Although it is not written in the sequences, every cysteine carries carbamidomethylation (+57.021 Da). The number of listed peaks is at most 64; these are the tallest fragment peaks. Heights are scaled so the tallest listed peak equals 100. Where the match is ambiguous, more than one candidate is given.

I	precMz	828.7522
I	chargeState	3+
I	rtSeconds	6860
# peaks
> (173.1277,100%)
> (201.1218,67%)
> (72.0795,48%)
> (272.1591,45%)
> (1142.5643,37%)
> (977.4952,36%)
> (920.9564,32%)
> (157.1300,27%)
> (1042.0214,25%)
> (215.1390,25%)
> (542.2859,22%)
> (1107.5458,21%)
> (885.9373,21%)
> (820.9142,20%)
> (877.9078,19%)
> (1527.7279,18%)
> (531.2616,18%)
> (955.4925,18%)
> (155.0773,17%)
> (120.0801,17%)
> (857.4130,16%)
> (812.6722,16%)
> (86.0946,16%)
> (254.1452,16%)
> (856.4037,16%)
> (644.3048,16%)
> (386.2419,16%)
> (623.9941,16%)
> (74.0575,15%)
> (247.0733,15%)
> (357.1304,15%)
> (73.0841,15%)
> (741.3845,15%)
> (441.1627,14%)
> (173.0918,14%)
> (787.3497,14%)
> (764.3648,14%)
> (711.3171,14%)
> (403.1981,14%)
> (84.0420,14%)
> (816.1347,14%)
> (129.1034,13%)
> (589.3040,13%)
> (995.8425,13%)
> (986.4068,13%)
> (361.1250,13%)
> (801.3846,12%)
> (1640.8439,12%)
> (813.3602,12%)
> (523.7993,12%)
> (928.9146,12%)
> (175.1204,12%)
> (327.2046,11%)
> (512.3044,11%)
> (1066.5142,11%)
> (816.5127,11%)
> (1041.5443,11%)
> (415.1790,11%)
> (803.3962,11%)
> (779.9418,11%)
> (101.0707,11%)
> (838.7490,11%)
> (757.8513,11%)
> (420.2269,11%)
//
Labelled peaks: 175.12 = y1; 542.29 = y4; 741.38 = y6; 856.40 = y7; 955.49 = y8; 1527.73 = y13; 764.36 = y13(2+); 1640.84 = y14; 820.91 = y14(2+); 920.96 = y16(2+); 977.50 = y17(2+); 1041.54 = y18(2+); 1142.56 = y20(2+); 201.12 = b2; 272.16 = b3; 403.20 = b4; 531.26 = b5; 254.15 = b3-H2O; 173.13 = a2; 247.07 = internal-DM; 72.08 = V immonium; 86.09 = L/I immonium; 101.07 = Q immonium; 857.41 = y7+i
Putative peptide: TVAMQIAELLDMNVVDQAHVMR (secure)
Mods: none
Calculated mass: 2483.2335 Da
Mass error: +0.5 ppm
Protein match: Glutamyl-tRNA(Gln) amidotransferase subunit E (gatE, I3R8K8)
Species: Haloferax mediterranei
Precursor neutral mass: 2483.235 Da
Stretches of unproven order: T1-V2, A7-E8, L10-V14, Q17-A18, H19-M21

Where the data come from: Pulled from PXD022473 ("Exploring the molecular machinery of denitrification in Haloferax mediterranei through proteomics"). Material from Haloferax mediterranei ATCC 33500 was analysed. The sample: strain: R-4 (ATCC 33500); material: membrane fraction (detergent micelles); genotype: wild type; treatment: anaerobic with 50 mM nitrate (denitrifying); time: 6 days anaerobic incubation; medium: 20% salt water with 0.5% yeast extract; extract: Triton X-100 solubilised membrane proteins; method: reversed-phase peptide LC, positive ESI QTOF, Auto MS/MS. Proteolytic enzyme: trypsin. Fragmentation was done with CID.